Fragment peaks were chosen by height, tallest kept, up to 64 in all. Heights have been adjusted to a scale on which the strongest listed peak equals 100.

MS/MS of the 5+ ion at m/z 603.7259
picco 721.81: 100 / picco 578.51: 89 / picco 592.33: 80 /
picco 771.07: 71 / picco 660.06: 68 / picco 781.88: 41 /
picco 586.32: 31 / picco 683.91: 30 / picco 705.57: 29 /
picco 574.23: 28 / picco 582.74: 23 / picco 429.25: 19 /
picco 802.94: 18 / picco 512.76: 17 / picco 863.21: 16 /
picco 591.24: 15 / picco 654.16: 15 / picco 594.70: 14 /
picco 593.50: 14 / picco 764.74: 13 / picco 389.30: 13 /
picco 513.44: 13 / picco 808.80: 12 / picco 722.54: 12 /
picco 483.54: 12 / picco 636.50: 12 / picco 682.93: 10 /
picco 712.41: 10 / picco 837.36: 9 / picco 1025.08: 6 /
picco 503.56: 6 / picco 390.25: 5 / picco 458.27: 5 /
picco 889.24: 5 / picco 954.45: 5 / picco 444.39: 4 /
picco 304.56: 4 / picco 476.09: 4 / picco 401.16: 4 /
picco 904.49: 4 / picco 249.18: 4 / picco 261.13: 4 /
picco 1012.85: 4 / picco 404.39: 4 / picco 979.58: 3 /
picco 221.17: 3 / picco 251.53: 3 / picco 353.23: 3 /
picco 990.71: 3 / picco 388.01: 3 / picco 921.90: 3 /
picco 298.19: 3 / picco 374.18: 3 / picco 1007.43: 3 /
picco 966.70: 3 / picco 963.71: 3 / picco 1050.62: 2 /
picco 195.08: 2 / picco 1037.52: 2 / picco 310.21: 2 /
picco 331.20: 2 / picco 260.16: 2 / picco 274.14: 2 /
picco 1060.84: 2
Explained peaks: 298.19 = y2+ +LR(+10.01), 429.25 = y3+ +M, 592.33 = y4+ +Y, 705.57 = y5+ +L, 353.23 = y5++, 1037.52 = y8+ +ANF, 660.06 = b17+++, 1025.08 = b18++ +A, 683.91 = b18+++, 721.81 = b19+++ +N, 771.07 = b20+++ +F, 808.80 = b21+++ +L, 574.23 = y4-H2O+, 249.18 = b2-NH3+, 636.50 = y10++ or b16+++, 593.50 = y4+ isotope
Call: VR(+10.01)QDK(+8.01)EPLK(+8.01)PNPDLSYAANFLYMLR(+10.01)
Est. probability: 0.50
Next best: VR(+10.01)QDK(+8.01)EPIK(+8.01)PNPDLSYAANFLYMLR(+10.01), probability 0.50
Neutral mass: 3013.593 Da

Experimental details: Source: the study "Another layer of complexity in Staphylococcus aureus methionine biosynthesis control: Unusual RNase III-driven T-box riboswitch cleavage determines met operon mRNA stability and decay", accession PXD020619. Source species: Staphylococcus aureus subsp. aureus str. Newman. Conditions of this sample: strain: Newman; material: cells; medium: chemically defined medium without methionine; treatment: methionine addition after methionine deprivation; dose: 10 mM methionine. Digestion enzyme: trypsin. Low-resolution MS/MS; allow 0.5 m/z on fragment masses.